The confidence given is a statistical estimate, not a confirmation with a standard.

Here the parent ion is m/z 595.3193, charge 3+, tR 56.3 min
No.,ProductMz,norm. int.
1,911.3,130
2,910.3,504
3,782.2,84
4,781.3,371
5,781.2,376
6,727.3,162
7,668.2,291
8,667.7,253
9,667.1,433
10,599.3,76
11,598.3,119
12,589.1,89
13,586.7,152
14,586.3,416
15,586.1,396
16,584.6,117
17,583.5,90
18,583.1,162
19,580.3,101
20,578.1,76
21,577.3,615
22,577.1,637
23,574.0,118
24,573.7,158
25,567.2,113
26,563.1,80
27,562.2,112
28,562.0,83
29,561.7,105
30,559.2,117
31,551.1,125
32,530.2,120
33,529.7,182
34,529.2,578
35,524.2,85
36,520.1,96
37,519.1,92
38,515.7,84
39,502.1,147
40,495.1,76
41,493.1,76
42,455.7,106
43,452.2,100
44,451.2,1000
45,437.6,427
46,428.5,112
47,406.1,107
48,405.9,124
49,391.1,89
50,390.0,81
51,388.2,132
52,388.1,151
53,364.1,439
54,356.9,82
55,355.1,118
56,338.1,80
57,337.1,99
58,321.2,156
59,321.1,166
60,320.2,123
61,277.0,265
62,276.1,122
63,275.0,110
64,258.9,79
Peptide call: [TMTpro]-EAYLEM[Oxidation]EFK[TMTpro] (confidence 99%)
Monoisotopic mass: 1782.9359 Da
Matched intensity: 40%
Backbone bonds with an ion: 6 of 8
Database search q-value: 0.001
Protein: Zinc finger protein 638 (ZNF638, Q14966)
Observed mass: 1782.936 Da
Order not shown by the fragments: E1-Y3
Labelled peaks: 364.1 (y3++); 391.1 (b4++); 406.1 (a1); 437.6 (y4++); 451.2 (y1); 452.2 (y1 isotope); 455.7 (b5++); 493.1 (y5-H2O++); 502.1 (y5++); 529.2 (b6++); 559.2 (y6++); 580.3 (y2-H2O); 598.3 (y2); 667.1 (b8++); 727.3 (y3); 781.2 (b4); 910.3 (b5); 911.3 (b5 isotope)

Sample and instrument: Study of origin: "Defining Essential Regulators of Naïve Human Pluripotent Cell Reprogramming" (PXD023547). The sample was obtained from Homo sapiens. The sample: material: pluripotent stem cell chromatin; extract: anti-PCGF3+5 chromatin immunoprecipitation (RIME). Digestion was done with trypsin. Peptides were fragmented with CID and the spectra were recorded on Orbitrap Fusion Lumos. Fragment m/z values are accurate only to about 0.5.